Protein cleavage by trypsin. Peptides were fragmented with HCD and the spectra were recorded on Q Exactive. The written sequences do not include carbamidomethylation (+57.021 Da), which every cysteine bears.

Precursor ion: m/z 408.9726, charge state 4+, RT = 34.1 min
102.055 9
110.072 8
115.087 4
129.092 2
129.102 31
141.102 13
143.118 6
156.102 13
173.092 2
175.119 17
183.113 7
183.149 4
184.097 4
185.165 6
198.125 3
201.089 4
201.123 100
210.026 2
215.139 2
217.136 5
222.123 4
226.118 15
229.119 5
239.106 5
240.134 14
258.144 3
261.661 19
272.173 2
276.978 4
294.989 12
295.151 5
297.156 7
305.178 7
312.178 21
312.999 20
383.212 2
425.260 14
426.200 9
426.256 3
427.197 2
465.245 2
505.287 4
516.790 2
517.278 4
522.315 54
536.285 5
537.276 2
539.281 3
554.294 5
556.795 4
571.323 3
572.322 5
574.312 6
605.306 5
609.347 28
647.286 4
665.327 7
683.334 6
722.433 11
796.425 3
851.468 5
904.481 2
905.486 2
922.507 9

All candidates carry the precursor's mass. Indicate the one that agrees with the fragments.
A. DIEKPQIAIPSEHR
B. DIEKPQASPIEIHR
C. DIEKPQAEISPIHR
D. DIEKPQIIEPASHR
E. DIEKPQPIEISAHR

C: DIEKPQAEISPIHR. Matching the b and y ions to the spectrum gives 6 for A, 9 for B, 13 for C, 6 for D and 6 for E.

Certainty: 99%
Fragment annotation: 102.055: immonium E; 110.072: immonium H; 173.092: AE-CO internal; 175.119: y1; 198.125: PQ-CO internal; 201.089: AE internal; 201.123: a2; 226.118: PQ internal; 229.119: b2; 240.134: EK-H2O internal; 258.144: EK internal; 261.661: y4++; 295.151: y2-NH3; 297.156: PQA internal; 305.178: y5++; 312.178: y2; 383.212: y10+++; 425.260: y3; 426.200: PQAE internal; 505.287: y4-NH3; 517.278: y9-NH3++; 522.315: y4; 539.281: PQAEI internal; 574.312: y10++; 609.347: y5; 722.433: y6; 851.468: y7; 905.486: y8-NH3; 922.507: y8